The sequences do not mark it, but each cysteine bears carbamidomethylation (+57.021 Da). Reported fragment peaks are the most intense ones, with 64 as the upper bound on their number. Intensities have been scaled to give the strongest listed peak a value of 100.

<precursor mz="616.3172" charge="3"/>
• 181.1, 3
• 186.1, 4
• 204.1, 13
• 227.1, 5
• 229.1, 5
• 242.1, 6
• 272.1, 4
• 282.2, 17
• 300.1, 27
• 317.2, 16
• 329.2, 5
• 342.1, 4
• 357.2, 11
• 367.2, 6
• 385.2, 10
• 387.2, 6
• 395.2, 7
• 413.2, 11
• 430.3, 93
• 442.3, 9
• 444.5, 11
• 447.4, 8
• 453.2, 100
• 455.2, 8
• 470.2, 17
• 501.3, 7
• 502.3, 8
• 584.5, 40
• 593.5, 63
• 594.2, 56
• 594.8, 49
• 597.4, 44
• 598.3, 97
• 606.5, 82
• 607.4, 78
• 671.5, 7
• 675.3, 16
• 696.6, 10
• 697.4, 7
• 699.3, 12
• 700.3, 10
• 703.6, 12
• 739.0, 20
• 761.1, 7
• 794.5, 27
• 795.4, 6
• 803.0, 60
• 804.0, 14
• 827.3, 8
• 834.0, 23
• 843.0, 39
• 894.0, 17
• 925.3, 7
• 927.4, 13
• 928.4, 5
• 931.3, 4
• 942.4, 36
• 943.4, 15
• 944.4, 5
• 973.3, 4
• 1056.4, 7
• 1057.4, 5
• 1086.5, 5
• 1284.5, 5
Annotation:
m/z 453.2: y7++
m/z 843.0: y13++
m/z 942.4: b7+
m/z 834.0: b13++ or y13-H2O++
m/z 282.2: y4++
m/z 675.3: y5-NH3+
m/z 943.4: b7+ iso1
m/z 699.3: b5+
m/z 444.5: y7-H2O++
m/z 696.6: y11++
m/z 827.3: b6+
m/z 455.2: b3+
m/z 1056.4: b8+
m/z 925.3: b7-NH3+
m/z 1284.5: b10+
m/z 1057.4: b8+ iso1
m/z 181.1: y1+
Top hit: R(+6.02)YEMLQDNVEGYR(+6.02)R(+6.02)
Match probability: 0.99
Modified residues: a heavy SILAC label on R1, a heavy SILAC label on R13 and a heavy SILAC label on R14
Molecular formula: C59[13C]18H121N25O25S
Monoisotopic mass: 1845.9290 Da
Explained intensity: 24%
Bonds covered: 8 of 13
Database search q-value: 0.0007
Neutral mass: 1845.930 Da

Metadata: The biological material was derived from Homo sapiens. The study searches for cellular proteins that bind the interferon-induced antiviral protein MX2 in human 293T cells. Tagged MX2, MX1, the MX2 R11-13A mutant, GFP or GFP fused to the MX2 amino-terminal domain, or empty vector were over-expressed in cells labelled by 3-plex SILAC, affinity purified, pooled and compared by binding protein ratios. The sample: strain: 293T; material: cell lysate; extract: streptavidin affinity purification. Protein cleavage by trypsin. Tandem mass spectra were obtained on LTQ Orbitrap Velos. Low-resolution MS/MS; allow 0.5 m/z on fragment masses.